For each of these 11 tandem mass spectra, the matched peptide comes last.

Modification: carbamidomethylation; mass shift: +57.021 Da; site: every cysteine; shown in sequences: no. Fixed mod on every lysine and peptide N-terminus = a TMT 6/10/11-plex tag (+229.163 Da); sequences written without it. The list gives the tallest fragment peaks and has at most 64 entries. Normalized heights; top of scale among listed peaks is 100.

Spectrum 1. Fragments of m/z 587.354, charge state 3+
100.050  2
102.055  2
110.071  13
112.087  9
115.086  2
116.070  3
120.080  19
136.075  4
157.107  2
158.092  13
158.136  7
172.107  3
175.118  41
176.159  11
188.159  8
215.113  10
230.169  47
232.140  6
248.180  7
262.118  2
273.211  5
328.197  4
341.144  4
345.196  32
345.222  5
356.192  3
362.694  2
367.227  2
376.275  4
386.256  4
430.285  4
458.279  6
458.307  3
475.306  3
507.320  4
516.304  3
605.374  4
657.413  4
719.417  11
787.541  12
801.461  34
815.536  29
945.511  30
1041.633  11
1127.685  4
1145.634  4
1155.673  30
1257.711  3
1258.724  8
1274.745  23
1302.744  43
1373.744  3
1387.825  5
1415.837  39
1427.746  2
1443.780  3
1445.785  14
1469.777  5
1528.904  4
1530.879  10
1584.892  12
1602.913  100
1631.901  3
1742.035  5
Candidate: DIKPENFLIGR
Posterior probability: 0.99
Modifications: only the fixed ones | Bonds covered: 9 of 10 | Protein match: non-specific serine/threonine protein kinase (NEMVEDRAFT_v1g192152, A7SPP6)
Ion assignments: 102.055 -> imm. E | 112.087 -> imm. R-NH3 | 120.080 -> imm. F | 157.107 -> y1-H2O | 158.092 -> y1-NH3 | 175.118 -> y1 | 215.113 -> y2-NH3 | 230.169 -> tag ion | 232.140 -> y2 | 262.118 -> int NF | 328.197 -> y3-NH3 | 341.144 -> int PEN | 345.196 -> b1 | 345.222 -> y3 | 430.285 -> a2 | 458.279 -> b2 | 458.307 -> y4 | 605.374 -> y5 | 719.417 -> y6 | 787.541 -> a3 | 815.536 -> b3 | 945.511 -> y8 | 1041.633 -> b5 | 1127.685 -> a6 | 1155.673 -> b6 | 1274.745 -> a7 | 1302.744 -> b7 | 1387.825 -> a8 | 1415.837 -> b8 | 1528.904 -> b9

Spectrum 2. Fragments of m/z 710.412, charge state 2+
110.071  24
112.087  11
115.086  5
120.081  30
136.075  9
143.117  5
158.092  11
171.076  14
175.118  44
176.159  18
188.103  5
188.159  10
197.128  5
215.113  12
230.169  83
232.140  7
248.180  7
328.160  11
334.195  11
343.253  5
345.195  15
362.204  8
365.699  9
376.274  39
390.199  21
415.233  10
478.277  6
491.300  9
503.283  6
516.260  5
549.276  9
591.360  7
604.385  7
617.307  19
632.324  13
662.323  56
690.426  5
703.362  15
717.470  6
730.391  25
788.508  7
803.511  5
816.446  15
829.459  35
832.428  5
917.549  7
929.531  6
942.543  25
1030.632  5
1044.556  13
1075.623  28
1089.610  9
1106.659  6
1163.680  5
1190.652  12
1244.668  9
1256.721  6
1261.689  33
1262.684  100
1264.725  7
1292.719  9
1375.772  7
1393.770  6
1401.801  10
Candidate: DGNTIVLFVGR
Posterior probability: 0.99
Modifications: only the fixed ones | Bonds covered: 9 of 10 | Protein match: Motile sperm domain-containing protein 2 (NEMVEDRAFT_v1g241034, A7RVS8)
Ion assignments: 112.087 -> imm. R-NH3 | 120.081 -> imm. F | 158.092 -> y1-NH3 | 175.118 -> y1 | 215.113 -> y2-NH3 | 230.169 -> tag ion | 232.140 -> y2 | 345.195 -> b1 | 478.277 -> y4 | 516.260 -> b3 | 591.360 -> y5 | 617.307 -> b4 | 690.426 -> y6 | 730.391 -> b5 | 803.511 -> y7 | 829.459 -> b6 | 942.543 -> b7 | 1075.623 -> y10 | 1089.610 -> b8

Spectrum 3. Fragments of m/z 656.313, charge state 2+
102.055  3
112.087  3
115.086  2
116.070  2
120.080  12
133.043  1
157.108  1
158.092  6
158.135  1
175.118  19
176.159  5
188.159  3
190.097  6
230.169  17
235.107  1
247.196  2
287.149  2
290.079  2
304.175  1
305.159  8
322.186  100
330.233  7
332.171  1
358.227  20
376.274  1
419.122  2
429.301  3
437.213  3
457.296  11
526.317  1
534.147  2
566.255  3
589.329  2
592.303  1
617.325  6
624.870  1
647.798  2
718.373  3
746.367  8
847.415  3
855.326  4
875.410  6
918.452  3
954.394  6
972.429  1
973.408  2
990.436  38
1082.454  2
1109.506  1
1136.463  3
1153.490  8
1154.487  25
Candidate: QVCEEDFR
Posterior probability: 0.99
Modifications: only the fixed ones | Bonds covered: 7 of 7 | Protein match: Low molecular weight phosphotyrosine protein phosphatase (NEMVEDRAFT_v1g241359, A7RXH1)
Ion assignments: 102.055 -> imm. E | 112.087 -> imm. R-NH3 | 120.080 -> imm. F | 133.043 -> imm. C(cam) | 157.108 -> y1-H2O | 158.092 -> y1-NH3 | 175.118 -> y1 | 230.169 -> tag ion | 290.079 -> int CE | 304.175 -> y2-H2O | 305.159 -> y2-NH3 | 322.186 -> y2 | 330.233 -> a1 | 358.227 -> b1 | 419.122 -> int CEE | 429.301 -> a2 | 437.213 -> y3 | 457.296 -> b2 | 534.147 -> int CEED | 566.255 -> y4 | 589.329 -> a3 | 617.325 -> b3 | 647.798 -> parent-NH3(2+) | 718.373 -> a4 | 746.367 -> b4 | 847.415 -> a5 | 855.326 -> y6 | 875.410 -> b5 | 954.394 -> y7 | 972.429 -> b6-H2O | 973.408 -> b6-NH3 | 990.436 -> b6

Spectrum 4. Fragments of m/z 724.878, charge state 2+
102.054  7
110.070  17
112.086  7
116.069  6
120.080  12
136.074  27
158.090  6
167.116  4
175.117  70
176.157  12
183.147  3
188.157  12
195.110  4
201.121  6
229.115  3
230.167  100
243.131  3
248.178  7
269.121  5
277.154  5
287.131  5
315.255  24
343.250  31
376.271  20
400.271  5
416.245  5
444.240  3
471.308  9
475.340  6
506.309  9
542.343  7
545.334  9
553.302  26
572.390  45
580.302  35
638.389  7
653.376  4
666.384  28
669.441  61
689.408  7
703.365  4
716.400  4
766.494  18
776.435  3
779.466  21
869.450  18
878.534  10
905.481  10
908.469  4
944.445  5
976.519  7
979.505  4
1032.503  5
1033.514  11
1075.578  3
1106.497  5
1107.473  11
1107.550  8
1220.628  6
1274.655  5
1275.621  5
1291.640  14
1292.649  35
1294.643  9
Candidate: IYFTDYLER
Posterior probability: 0.95
Modifications: only the fixed ones | Bonds covered: 6 of 8 | Protein match: Immunoglobulin-binding protein 1 (NEMVEDRAFT_v1g238312, A7RHJ2)
Ion assignments: 102.054 -> imm. E | 112.086 -> imm. R-NH3 | 120.080 -> imm. F | 136.074 -> imm. Y | 158.090 -> y1-NH3 | 175.117 -> y1 | 230.167 -> tag ion | 287.131 -> y2-NH3 | 315.255 -> a1 | 343.250 -> b1 | 506.309 -> b2 | 580.302 -> y4 | 653.376 -> b3 | 869.450 -> b5 | 1032.503 -> b6 | 1106.497 -> y8

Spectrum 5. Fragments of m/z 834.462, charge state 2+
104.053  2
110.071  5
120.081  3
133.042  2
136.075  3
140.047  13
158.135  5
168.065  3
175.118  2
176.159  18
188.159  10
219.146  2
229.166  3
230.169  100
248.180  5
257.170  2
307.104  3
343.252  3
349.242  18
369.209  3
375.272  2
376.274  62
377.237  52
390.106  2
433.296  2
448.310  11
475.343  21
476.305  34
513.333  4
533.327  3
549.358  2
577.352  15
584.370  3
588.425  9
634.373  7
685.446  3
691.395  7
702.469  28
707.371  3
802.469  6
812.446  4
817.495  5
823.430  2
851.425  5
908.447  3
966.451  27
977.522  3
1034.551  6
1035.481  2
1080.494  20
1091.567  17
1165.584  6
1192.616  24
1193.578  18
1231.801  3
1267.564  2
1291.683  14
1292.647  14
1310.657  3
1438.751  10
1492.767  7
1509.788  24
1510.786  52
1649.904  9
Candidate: FVTGGCDNLVK
Posterior probability: 0.99
Modifications: only the fixed ones | Bonds covered: 10 of 10 | Protein match: Protein SEC13 homolog (NEMVEDRAFT_v1g243846, A7S9W6)
Ion assignments: 120.081 -> imm. F | 133.042 -> imm. C(cam) | 230.169 -> tag ion | 349.242 -> a1 | 376.274 -> y1 | 377.237 -> b1 | 390.106 -> int CDN | 448.310 -> a2 | 475.343 -> y2 | 476.305 -> b2 | 549.358 -> a3 | 577.352 -> b3 | 588.425 -> y3 | 634.373 -> b4 | 685.446 -> y4-NH3 | 691.395 -> b5 | 702.469 -> y4 | 817.495 -> y5 | 823.430 -> a6 | 851.425 -> b6 | 966.451 -> b7 | 977.522 -> y6 | 1034.551 -> y7 | 1080.494 -> b8 | 1091.567 -> y8 | 1165.584 -> a9 | 1192.616 -> y9 | 1193.578 -> b9 | 1291.683 -> y10 | 1292.647 -> b10

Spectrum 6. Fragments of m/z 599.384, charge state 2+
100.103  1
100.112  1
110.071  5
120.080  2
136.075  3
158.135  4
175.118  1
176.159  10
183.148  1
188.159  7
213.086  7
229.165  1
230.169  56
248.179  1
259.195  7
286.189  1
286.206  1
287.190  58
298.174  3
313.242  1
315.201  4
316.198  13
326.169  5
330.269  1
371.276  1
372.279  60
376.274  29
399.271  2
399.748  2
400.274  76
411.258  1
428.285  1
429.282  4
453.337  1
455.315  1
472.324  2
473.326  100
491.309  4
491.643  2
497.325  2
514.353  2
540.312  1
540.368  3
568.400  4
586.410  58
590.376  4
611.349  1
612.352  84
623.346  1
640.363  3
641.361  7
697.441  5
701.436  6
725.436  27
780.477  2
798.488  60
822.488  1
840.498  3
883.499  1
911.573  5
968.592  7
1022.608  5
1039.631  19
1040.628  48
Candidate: GLPDLPK
Posterior probability: 0.99
Modifications: only the fixed ones | Bonds covered: 6 of 6
Ion assignments: 213.086 -> int PD | 230.169 -> tag ion | 259.195 -> a1 | 287.190 -> b1 | 326.169 -> int LPD | 372.279 -> a2 | 376.274 -> y1 | 399.748 -> y5(2+) | 400.274 -> b2 | 455.315 -> y2-H2O | 473.326 -> y2 | 497.325 -> b3 | 568.400 -> y3-H2O | 586.410 -> y3 | 590.376 -> parent-H2O(2+) | 612.352 -> b4 | 697.441 -> a5 | 701.436 -> y4 | 725.436 -> b5 | 780.477 -> y5-H2O | 798.488 -> y5 | 822.488 -> b6 | 911.573 -> y6

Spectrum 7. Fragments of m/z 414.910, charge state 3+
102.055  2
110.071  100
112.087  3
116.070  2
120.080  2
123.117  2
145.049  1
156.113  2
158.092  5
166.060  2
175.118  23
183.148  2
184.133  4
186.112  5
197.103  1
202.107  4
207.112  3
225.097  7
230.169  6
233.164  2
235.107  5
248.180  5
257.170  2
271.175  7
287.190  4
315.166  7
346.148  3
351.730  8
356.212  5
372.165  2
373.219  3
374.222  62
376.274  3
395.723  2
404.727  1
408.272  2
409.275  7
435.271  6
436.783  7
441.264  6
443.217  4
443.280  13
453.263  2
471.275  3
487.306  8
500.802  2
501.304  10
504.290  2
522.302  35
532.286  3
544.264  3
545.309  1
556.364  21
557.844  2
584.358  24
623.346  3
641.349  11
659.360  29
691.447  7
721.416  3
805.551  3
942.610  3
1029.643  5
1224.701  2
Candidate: GSPIHSFIR
Posterior probability: 0.99
Modifications: only the fixed ones | Bonds covered: 7 of 8
Ion assignments: 110.071 -> imm. H | 112.087 -> imm. R-NH3 | 120.080 -> imm. F | 158.092 -> y1-NH3 | 175.118 -> y1 | 197.103 -> int HS-CO | 207.112 -> int SF-CO | 225.097 -> int HS | 230.169 -> tag ion | 235.107 -> int SF | 271.175 -> y2-NH3 | 287.190 -> b1 | 356.212 -> b2-H2O | 372.165 -> int HSF | 374.222 -> b2 | 395.723 -> b6-H2O(2+) | 404.727 -> b6(2+) | 435.271 -> y3 | 443.280 -> a3 | 453.263 -> b3-H2O | 471.275 -> b3 | 504.290 -> y4-H2O | 522.302 -> y4 | 556.364 -> a4 | 584.358 -> b4 | 641.349 -> y5-H2O | 659.360 -> y5 | 721.416 -> b5

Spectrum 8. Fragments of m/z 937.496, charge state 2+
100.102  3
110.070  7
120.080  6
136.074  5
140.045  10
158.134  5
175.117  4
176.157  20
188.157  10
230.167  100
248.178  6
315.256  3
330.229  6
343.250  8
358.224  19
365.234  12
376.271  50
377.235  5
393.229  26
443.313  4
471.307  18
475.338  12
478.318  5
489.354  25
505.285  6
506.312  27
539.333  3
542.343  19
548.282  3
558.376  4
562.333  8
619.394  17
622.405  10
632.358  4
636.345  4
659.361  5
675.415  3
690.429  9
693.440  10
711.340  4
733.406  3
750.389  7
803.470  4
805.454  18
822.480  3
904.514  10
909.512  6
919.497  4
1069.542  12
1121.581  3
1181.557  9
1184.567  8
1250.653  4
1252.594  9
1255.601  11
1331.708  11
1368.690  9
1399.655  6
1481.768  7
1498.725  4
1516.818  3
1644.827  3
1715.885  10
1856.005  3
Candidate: YLLADCSEAFVK
Posterior probability: 0.90
Modifications: only the fixed ones | Bonds covered: 11 of 11 | Protein match: Double-strand-break repair protein rad21 homolog (NEMVEDRAFT_v1g169110, A7SCY1)
Ion assignments: 120.080 -> imm. F | 136.074 -> imm. Y | 230.167 -> tag ion | 365.234 -> a1 | 376.271 -> y1 | 393.229 -> b1 | 475.338 -> y2 | 478.318 -> a2 | 506.312 -> b2 | 619.394 -> b3 | 622.405 -> y3 | 690.429 -> b4 | 693.440 -> y4 | 805.454 -> b5 | 822.480 -> y5 | 909.512 -> y6 | 1069.542 -> y7 | 1181.557 -> b8 | 1184.567 -> y8 | 1252.594 -> b9 | 1255.601 -> y9 | 1368.690 -> y10 | 1399.655 -> b10 | 1481.768 -> y11 | 1498.725 -> b11

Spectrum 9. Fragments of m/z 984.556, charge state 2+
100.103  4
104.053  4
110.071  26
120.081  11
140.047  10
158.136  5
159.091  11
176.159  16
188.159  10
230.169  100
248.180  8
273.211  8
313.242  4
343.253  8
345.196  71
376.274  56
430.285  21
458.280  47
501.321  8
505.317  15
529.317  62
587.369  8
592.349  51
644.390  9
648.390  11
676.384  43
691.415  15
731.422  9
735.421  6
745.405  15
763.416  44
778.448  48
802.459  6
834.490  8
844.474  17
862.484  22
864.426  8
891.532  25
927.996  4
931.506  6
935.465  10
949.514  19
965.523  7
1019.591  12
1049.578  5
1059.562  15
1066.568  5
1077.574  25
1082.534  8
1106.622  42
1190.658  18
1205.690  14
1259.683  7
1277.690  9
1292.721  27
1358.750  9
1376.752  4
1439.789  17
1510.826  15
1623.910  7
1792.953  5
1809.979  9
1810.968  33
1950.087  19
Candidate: DIAFSVSQISVSEK
Posterior probability: 0.99
Modifications: only the fixed ones | Bonds covered: 13 of 13 | Protein match: GSKIP domain-containing protein (NEMVEDRAFT_v1g173470, A7SRB6)
Ion assignments: 120.081 -> imm. F | 230.169 -> tag ion | 345.196 -> b1 | 376.274 -> y1 | 430.285 -> a2 | 458.280 -> b2 | 501.321 -> a3 | 505.317 -> y2 | 529.317 -> b3 | 592.349 -> y3 | 648.390 -> a4 | 676.384 -> b4 | 691.415 -> y4 | 735.421 -> a5 | 745.405 -> b5-H2O | 763.416 -> b5 | 778.448 -> y5 | 834.490 -> a6 | 844.474 -> b6-H2O | 862.484 -> b6 | 891.532 -> y6 | 931.506 -> b7-H2O | 949.514 -> b7 | 1019.591 -> y7 | 1049.578 -> a8 | 1059.562 -> b8-H2O | 1077.574 -> b8 | 1106.622 -> y8 | 1190.658 -> b9 | 1205.690 -> y9 | 1259.683 -> b10-H2O | 1277.690 -> b10 | 1292.721 -> y10 | 1358.750 -> b11-H2O | 1376.752 -> b11 | 1439.789 -> y11 | 1510.826 -> y12 | 1623.910 -> y13

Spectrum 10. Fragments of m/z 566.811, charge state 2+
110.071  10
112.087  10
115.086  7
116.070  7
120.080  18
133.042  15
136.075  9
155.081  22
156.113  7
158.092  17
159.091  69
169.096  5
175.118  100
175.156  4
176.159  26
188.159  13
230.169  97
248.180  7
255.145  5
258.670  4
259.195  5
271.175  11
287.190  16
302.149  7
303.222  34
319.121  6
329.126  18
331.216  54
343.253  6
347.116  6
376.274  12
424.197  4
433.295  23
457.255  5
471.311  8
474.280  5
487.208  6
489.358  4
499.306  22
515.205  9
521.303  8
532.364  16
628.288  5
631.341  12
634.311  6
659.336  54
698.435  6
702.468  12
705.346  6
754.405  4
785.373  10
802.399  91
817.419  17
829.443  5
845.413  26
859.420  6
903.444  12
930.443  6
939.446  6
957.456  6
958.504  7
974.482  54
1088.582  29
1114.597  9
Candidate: TPACWLR
Posterior probability: 0.99
Modifications: only the fixed ones | Bonds covered: 6 of 6
Ion assignments: 112.087 -> imm. R-NH3 | 133.042 -> imm. C(cam) | 158.092 -> y1-NH3 | 159.091 -> imm. W | 169.096 -> int PA | 175.118 -> y1 | 230.169 -> tag ion | 271.175 -> y2-NH3 | 303.222 -> a1 | 319.121 -> int CW-CO | 329.126 -> int PAC | 331.216 -> b1 | 347.116 -> int CW | 457.255 -> y3-NH3 | 471.311 -> a3 | 474.280 -> y3 | 499.306 -> b3 | 515.205 -> int PACW | 628.288 -> int PACWL | 631.341 -> a4 | 634.311 -> y4 | 659.336 -> b4 | 705.346 -> y5 | 785.373 -> y6-NH3 | 802.399 -> y6 | 817.419 -> a5 | 845.413 -> b5 | 958.504 -> b6

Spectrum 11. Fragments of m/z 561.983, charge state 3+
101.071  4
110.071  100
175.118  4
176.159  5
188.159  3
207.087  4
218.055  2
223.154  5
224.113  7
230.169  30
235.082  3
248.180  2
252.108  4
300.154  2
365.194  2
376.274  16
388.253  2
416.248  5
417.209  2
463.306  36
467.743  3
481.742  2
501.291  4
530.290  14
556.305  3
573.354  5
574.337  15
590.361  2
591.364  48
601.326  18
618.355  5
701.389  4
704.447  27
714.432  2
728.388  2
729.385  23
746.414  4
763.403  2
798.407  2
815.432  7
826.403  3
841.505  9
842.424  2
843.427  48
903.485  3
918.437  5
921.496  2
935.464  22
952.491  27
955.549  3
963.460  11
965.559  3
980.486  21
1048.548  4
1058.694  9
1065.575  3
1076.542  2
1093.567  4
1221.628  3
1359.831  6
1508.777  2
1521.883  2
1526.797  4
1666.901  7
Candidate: WNAQNHLQSK
Posterior probability: 0.99
Modifications: only the fixed ones | Bonds covered: 9 of 9 | Protein match: Phosphorylase b kinase regulatory subunit (NEMVEDRAFT_v1g191111, A7SLK1)
Ion assignments: 101.071 -> imm. Q | 110.071 -> imm. H | 223.154 -> y2-H2O(2+) | 224.113 -> int NH-CO | 230.169 -> tag ion | 252.108 -> int NH | 365.194 -> int NHL | 376.274 -> y1 | 388.253 -> a1 | 416.248 -> b1 | 463.306 -> y2 | 481.742 -> b6-H2O(2+) | 530.290 -> b2 | 556.305 -> parent-NH3(3+) | 573.354 -> y3-H2O | 574.337 -> y3-NH3 | 591.364 -> y3 | 601.326 -> b3 | 701.389 -> a4 | 704.447 -> y4 | 729.385 -> b4 | 815.432 -> a5 | 826.403 -> b5-NH3 | 841.505 -> y5 | 843.427 -> b5 | 952.491 -> a6 | 955.549 -> y6 | 963.460 -> b6-NH3 | 980.486 -> b6 | 1065.575 -> a7 | 1076.542 -> b7-NH3 | 1093.567 -> b7 | 1221.628 -> b8

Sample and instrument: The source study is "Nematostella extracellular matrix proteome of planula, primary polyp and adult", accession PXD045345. The sample was taken from Nematostella vectensis. Protease for the digest: trypsin. Acquired on Q Exactive.